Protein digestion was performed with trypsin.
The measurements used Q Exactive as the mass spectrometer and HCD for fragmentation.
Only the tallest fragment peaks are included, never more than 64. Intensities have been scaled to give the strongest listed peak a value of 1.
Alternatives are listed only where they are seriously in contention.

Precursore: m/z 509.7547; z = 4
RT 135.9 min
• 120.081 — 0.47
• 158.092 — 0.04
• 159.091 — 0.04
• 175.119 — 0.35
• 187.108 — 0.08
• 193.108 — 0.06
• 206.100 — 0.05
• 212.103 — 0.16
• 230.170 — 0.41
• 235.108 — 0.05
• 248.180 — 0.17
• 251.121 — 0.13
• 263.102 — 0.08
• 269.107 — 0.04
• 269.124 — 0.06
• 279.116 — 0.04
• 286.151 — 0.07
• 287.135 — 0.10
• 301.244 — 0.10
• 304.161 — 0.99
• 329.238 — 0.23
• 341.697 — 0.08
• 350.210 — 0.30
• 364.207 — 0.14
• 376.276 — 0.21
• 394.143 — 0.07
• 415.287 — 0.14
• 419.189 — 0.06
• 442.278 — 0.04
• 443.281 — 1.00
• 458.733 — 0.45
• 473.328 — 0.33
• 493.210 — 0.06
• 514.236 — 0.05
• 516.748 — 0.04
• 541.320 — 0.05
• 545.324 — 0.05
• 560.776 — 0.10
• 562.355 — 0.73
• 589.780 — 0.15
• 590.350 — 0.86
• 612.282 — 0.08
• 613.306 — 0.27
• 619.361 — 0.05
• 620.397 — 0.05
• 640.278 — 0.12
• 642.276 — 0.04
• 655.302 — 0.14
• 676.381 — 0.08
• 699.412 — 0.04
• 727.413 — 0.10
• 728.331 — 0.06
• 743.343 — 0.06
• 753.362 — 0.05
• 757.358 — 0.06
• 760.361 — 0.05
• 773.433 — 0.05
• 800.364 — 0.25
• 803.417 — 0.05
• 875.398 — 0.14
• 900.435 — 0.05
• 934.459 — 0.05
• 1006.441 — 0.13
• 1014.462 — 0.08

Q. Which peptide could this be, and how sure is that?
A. {"(+229.16)-VNFHMFDVGGQRDER": "99%"}

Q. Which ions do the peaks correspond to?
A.
immonium F 120.081
y1-NH3 158.092
y1 175.119
tag ion 230.170
internal FD-CO 235.108
internal MF-CO 251.121
internal FD 263.102
internal HM 269.107
internal MF 279.116
y2-H2O 286.151
y2-NH3 287.135
a1 301.244
y2 304.161
b1 329.238
b4(2+) 364.207
internal MFD 394.143
a2 415.287
y3 419.189
b2 443.281
y8(2+) 458.733
internal MFDV 493.210
b7(2+) 560.776
a3 562.355
y10(2+) 589.780
b3 590.350
y11(2+) 655.302
a4 699.412
b4 727.413
y6-NH3 743.343
y7-NH3 800.364
y9-NH3 1014.462

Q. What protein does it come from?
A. Guanine nucleotide-binding protein G(s) subunit alpha isoforms short (GNAS, P63092), residues 217 to 231; the same sequence is also encoded elsewhere (other genes: 1).

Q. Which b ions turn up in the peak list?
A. b1, b2, b3, b4 and b7.

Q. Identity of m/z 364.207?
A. Identity of m/z 364.207: b4(2+) - the first 4 residues (VNFH), charge 2+.

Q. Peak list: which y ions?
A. y1, y2, y3, y8, y10 and y11.